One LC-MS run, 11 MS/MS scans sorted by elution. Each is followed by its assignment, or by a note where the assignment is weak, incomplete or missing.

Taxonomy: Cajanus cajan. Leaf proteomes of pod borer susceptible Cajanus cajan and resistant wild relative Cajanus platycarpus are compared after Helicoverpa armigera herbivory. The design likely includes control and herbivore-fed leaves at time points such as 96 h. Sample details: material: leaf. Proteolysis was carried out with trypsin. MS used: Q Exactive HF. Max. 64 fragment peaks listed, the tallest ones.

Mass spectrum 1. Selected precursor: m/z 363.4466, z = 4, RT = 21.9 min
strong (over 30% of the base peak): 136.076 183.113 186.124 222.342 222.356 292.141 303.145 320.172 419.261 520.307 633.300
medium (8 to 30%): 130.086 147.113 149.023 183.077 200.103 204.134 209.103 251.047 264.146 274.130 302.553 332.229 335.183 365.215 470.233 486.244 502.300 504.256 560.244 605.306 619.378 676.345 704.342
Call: YRPSEAQVTSGKK (confident, 99%)
Elemental formula: C62H103N19O21 | Share of listed intensity explained: 62% | Observed mass: 1449.757 Da
Peak labels: 130.086 [y1-NH3], 136.076 [imm. Y], 147.113 [y1], 186.124 [internal-GK], 200.103 [internal-AQ], 303.145 [b2-NH3], 320.172 [b2], 332.229 [y3], 365.215 [y7-H2O 2+], 419.261 [y4], 470.233 [internal-RPSE], 486.244 [b4-H2O], 502.300 [y5-H2O], 504.256 [b4], 520.307 [y5], 605.306 [a5], 619.378 [y6], 633.300 [b5], 676.345 [a6], 704.342 [b6]

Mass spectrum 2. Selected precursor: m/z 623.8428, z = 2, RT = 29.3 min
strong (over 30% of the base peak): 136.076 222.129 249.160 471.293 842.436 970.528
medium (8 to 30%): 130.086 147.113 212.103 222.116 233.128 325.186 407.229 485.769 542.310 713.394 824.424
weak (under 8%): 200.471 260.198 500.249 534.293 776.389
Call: YLKEQNPNIK (confident, 99%)
Elemental formula: C56H91N15O17 | Share of listed intensity explained: 72% | Observed mass: 1245.671 Da
Peak labels: 130.086 [y1-NH3], 136.076 [imm. Y], 147.113 [y1], 212.103 [internal-NP], 249.160 [a2], 260.198 [y2], 325.186 [internal-PNI], 471.293 [y4], 485.769 [y8 2+], 500.249 [internal-KEQN], 534.293 [b4], 542.310 [y9 2+], 713.394 [y6], 776.389 [b6], 824.424 [y7-H2O], 842.436 [y7], 970.528 [y8]

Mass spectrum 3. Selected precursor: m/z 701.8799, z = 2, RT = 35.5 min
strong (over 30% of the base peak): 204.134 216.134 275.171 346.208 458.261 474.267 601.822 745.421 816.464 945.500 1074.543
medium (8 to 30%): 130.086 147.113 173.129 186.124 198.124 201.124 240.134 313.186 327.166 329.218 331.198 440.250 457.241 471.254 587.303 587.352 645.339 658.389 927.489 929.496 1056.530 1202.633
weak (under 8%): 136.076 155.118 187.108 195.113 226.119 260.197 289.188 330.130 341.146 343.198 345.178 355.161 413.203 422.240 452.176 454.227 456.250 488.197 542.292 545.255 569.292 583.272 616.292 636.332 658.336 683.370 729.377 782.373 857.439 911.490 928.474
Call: LSKEEASAIQAAGK (confident, 99%)
Elemental formula: C59H103N17O22 | Share of listed intensity explained: 87% | Observed mass: 1401.745 Da
Peak labels: 130.086 [y1-NH3], 147.113 [y1], 173.129 [a2], 186.124 [y2-H2O], 187.108 [y2-NH3], 198.124 [internal-SK-H2O], 201.124 [b2], 204.134 [y2], 216.134 [internal-SK], 275.171 [y3], 313.186 [internal-AIQ], 327.166 [internal-SKE-H2O], 329.218 [b3], 330.130 [internal-EEA], 343.198 [internal-ASAI], 345.178 [internal-SKE], 346.208 [y4], 440.250 [b4-H2O], 456.250 [b9-H2O 2+], 457.241 [y5-NH3], 458.261 [b4], 474.267 [y5], 569.292 [b5-H2O], 587.303 [b5], 587.352 [y6], 601.822 [y12 2+], 636.332 [y13-H2O 2+], 645.339 [y13 2+], 658.336 [b6], 658.389 [y7], 745.421 [y8], 816.464 [y9], 911.490 [b9-H2O], 927.489 [y10-H2O], 928.474 [y10-NH3], 929.496 [b9], 945.500 [y10], 1056.530 [y11-H2O], 1074.543 [y11], 1202.633 [y12]

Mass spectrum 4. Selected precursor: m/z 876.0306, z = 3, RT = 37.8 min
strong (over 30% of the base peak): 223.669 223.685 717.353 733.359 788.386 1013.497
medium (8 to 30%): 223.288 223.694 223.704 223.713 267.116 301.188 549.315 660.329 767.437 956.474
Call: MYQGAGGDAAGGAM[+15.9949]DEDGPAAGSGSGAGPK (unlikely, 30%) or M[+15.9949]YQGAGGDAAGGAMDEDGPAAGSGSGAGPK (unlikely, 30%)
The doubt is over which residue is modified.
Observed mass: 2625.070 Da
Peak labels (top candidate): 267.116 [a2], 301.188 [y3], 660.329 [y8], 717.353 [y9], 788.386 [y10], 956.474 [y12], 1013.497 [y13]

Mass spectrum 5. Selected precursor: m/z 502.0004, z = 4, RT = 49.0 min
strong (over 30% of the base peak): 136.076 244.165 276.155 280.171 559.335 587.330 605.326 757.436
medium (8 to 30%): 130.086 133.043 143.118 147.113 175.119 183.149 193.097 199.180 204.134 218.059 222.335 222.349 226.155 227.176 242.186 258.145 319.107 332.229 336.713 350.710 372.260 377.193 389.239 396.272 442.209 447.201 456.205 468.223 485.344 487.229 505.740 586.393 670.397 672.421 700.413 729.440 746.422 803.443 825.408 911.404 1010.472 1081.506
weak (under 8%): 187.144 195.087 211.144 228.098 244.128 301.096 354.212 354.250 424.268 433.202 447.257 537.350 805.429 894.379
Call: C[+57.0215]GTALDHGVVAVGYGTDKGK (confident, 99%)
Elemental formula: C85H137N25O29S | Share of listed intensity explained: 30% | Observed mass: 2003.972 Da
Peak labels: 130.086 [y1-NH3], 133.043 [a1], 136.076 [imm. Y], 147.113 [y1], 204.134 [y2], 218.059 [b2], 301.096 [b3-H2O], 319.107 [b3], 332.229 [y3], 447.201 [b9-H2O 2+], 447.257 [y4], 456.205 [b9 2+], 505.740 [b10 2+], 605.326 [y6], 825.408 [y8], 911.404 [b9], 1010.472 [b10], 1081.506 [b11]
Probably mixed in: YGRPLLGC[+57.0215]TIKPK/3 at m/z 501.62, with 244.165 [y2], 372.260 [y3], 377.193 [b3], 485.344 [y4], 586.393 [y5], 587.330 [b5], 700.413 [b6], 746.422 [y6], 757.436 [b7], 803.443 [y7]

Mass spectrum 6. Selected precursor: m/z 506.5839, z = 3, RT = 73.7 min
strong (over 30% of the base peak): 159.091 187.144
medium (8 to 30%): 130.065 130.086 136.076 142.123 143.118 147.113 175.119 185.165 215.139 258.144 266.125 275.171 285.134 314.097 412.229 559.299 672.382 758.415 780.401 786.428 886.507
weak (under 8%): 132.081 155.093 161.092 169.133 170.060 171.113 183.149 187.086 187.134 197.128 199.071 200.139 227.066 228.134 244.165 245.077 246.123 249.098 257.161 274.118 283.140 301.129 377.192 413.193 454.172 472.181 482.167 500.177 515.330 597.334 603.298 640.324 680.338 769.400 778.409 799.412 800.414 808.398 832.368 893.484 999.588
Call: TIEDSWNLFHQK (confident, 99%)
Elemental formula: C69H100N18O21 | Share of listed intensity explained: 56% | Observed mass: 1516.730 Da
Peak labels: 130.086 [y1-NH3], 147.113 [y1], 159.091 [imm. W], 187.144 [a2], 197.128 [b2-H2O], 200.139 [internal-NL-CO], 215.139 [b2], 227.066 [internal-ED-H2O], 228.134 [internal-NL], 245.077 [internal-ED], 246.123 [internal-SW-CO], 257.161 [y2-H2O], 258.144 [y2-NH3], 266.125 [internal-HQ], 274.118 [internal-SW], 275.171 [y2], 285.134 [internal-FH], 301.129 [internal-WN], 412.229 [y3], 413.193 [internal-FHQ], 559.299 [y4], 672.382 [y5], 769.400 [y6-NH3], 786.428 [y6]

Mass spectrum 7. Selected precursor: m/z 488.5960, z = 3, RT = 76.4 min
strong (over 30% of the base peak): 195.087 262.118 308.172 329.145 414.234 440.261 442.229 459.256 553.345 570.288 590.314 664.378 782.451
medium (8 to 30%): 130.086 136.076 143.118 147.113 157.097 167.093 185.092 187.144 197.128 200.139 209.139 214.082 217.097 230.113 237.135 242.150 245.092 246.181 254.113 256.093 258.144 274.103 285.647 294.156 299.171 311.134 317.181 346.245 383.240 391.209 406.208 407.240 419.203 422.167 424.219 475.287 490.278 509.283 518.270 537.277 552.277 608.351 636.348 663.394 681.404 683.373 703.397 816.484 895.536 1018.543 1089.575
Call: FNIASDLIDEAKK (probable, 90%)
Elemental formula: C65H106N16O22 | Share of listed intensity explained: 14% | Observed mass: 1462.766 Da
Peak labels: 130.086 [y1-NH3], 147.113 [y1], 245.092 [b2-NH3], 262.118 [b2], 346.245 [y3], 475.287 [y4], 590.314 [y5], 703.397 [y6], 816.484 [y7], 1018.543 [y9], 1089.575 [y10]

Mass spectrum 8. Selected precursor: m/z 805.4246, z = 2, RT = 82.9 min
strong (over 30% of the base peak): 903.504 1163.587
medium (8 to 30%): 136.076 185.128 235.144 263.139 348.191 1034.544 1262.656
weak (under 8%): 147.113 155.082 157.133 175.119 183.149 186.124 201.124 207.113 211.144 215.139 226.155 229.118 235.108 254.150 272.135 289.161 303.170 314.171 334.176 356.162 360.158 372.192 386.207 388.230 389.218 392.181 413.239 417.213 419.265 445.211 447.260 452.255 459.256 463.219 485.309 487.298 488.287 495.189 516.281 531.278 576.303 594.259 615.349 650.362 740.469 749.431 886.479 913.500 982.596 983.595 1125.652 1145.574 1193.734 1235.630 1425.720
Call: IAYVEMPGVYVVNR (confident, 99%)
Elemental formula: C74H116N18O20S | Share of listed intensity explained: 87% | Observed mass: 1608.835 Da
Peak labels: 136.076 [imm. Y], 155.082 [internal-PG], 157.133 [a2], 175.119 [y1], 185.128 [b2], 201.124 [internal-VE-CO], 207.113 [internal-AY-CO], 229.118 [internal-VE], 235.108 [internal-AY], 235.144 [internal-YV-CO], 254.150 [internal-PGV], 263.139 [internal-YV], 272.135 [y2-NH3], 289.161 [y2], 334.176 [internal-AYV], 348.191 [b3], 360.158 [internal-VEM], 388.230 [y3], 392.181 [internal-YVE], 417.213 [internal-PGVY], 419.265 [a4], 447.260 [b4], 452.255 [y8 2+], 463.219 [internal-AYVE], 487.298 [y4], 516.281 [internal-PGVYV], 576.303 [b5], 615.349 [internal-PGVYVV], 650.362 [y5], 749.431 [y6], 886.479 [y8-NH3], 903.504 [y8], 1034.544 [y9], 1145.574 [y10-H2O], 1163.587 [y10], 1262.656 [y11], 1425.720 [y12]

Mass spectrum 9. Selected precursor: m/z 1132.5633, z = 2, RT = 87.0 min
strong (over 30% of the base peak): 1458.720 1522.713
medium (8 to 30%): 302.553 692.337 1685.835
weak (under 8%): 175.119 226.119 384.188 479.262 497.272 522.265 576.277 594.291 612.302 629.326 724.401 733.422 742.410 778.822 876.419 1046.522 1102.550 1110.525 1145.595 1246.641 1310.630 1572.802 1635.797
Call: AGATTLNIPDTVGITM[+15.9949]PSEFGR (probable, 90%)
Elemental formula: C97H158N26O34S | Share of listed intensity explained: 77% | Observed mass: 2263.112 Da
Peak labels: 175.119 [y1], 384.188 [b5-H2O], 497.272 [b6-H2O], 612.302 [b7-NH3], 629.326 [b7], 692.337 [y6], 724.401 [b8-H2O], 742.410 [b8], 876.419 [y8-CH4SO], 1046.522 [y10-CH4SO], 1110.525 [y10], 1145.595 [y11-CH4SO], 1246.641 [y12-CH4SO], 1310.630 [y12], 1458.720 [y14-CH4SO], 1522.713 [y14], 1572.802 [b16], 1635.797 [y15]

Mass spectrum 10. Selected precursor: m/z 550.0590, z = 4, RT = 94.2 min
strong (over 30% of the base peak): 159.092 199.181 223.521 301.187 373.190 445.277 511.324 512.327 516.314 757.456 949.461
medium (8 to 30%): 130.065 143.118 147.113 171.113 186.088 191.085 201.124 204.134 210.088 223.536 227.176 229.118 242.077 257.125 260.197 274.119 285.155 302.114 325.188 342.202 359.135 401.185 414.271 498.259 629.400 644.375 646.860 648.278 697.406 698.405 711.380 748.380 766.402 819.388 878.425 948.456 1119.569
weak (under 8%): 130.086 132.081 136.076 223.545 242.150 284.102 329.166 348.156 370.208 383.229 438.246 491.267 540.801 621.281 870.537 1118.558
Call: VANAYKHPNILAEFIAGQLK (confident, 99%)
Elemental formula: C102H161N27O27 | Share of listed intensity explained: 30% | Observed mass: 2196.207 Da
Peak labels: 130.086 [y1-NH3], 136.076 [imm. Y], 143.118 [a2], 147.113 [y1], 171.113 [b2], 242.150 [internal-IAG], 257.125 [internal-ANA], 260.197 [y2], 285.155 [b3], 325.188 [internal-PNI], 348.156 [internal-AEF], 370.208 [internal-IAGQ], 445.277 [y4], 498.259 [b9 2+], 516.314 [y5], 629.400 [y6], 646.860 [b12 2+], 698.405 [y13-H2O 2+], 711.380 [b13 2+], 766.402 [b7-H2O]

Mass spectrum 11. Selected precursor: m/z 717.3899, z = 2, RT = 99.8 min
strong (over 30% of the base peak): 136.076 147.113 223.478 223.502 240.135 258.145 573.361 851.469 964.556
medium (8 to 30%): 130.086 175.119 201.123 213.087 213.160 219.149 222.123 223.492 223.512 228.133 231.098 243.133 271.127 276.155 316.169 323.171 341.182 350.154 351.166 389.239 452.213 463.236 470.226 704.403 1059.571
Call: [-17.0265]-QKTELFMALIEK (confident, 99%)
Elemental formula: C66H108N14O19S | Share of listed intensity explained: 62% | Observed mass: 1432.765 Da
Peak labels: 130.086 [y1-NH3], 147.113 [y1], 213.087 [internal-TE-H2O], 222.123 [b2-H2O], 231.098 [internal-TE], 240.135 [b2], 243.133 [internal-EL], 258.145 [y2-H2O], 276.155 [y2], 316.169 [internal-MAL], 323.171 [b3-H2O], 341.182 [b3], 350.154 [internal-FMA], 389.239 [y3], 452.213 [b4-H2O], 463.236 [internal-LFMA], 470.226 [b4], 573.361 [y5], 704.403 [y6], 851.469 [y7], 964.556 [y8]